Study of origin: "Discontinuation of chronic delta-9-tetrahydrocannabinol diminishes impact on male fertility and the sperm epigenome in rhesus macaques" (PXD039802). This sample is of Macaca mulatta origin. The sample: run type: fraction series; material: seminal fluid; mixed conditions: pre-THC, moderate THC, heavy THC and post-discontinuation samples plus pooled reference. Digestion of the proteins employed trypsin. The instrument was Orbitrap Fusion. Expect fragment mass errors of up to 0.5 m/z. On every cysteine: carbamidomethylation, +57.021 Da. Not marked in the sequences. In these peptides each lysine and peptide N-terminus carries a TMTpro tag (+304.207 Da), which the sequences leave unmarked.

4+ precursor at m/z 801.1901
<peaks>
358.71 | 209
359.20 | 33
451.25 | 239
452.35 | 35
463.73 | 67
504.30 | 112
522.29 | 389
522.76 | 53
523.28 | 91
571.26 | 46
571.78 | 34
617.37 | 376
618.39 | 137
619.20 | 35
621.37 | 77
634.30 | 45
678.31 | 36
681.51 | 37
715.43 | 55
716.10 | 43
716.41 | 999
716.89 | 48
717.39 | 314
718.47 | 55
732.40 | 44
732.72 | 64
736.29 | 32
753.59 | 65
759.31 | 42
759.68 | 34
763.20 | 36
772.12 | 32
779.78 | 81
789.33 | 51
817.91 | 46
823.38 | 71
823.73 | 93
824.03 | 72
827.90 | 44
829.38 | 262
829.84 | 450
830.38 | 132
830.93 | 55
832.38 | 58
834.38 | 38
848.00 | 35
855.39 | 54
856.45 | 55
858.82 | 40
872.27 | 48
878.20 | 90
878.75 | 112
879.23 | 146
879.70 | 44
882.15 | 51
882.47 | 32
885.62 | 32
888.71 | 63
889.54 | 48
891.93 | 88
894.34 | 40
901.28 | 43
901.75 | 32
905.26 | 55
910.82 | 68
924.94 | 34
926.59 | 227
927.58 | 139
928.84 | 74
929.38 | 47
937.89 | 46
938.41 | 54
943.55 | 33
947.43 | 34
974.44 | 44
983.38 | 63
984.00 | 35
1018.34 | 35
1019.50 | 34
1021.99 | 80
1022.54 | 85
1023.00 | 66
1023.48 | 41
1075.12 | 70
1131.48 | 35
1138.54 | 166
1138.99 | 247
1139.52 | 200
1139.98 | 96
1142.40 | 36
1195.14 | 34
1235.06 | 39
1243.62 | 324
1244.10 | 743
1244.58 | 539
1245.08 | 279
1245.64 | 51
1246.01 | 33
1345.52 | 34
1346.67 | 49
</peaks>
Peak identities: 451.25 = y1 +K, 522.29 = y2 +A, 621.37 = y3 +V, 947.43 = y14++, 1138.99 = y18++, 1195.14 = y19++ +L, 1244.10 = y20++ +P, 504.30 = b2 +AQ, 617.37 = b3 +L, 716.41 = b4 +V, 358.71 = b4++, 926.59 = b6 +PL, 1022.54 = b16-H2O++ or b16-NH3++, 452.35 = y1 isotope, 618.39 = b3 isotope, 927.58 = b6 isotope
Suggested sequence: AQLVPLPPSTYVEFTISGTDCVAK (prob. 99%)
Modified residues: only the fixed ones
Molecular formula: C133[13C]14H235N29[15N]4O43S
Theoretical neutral mass: 3200.7288 Da
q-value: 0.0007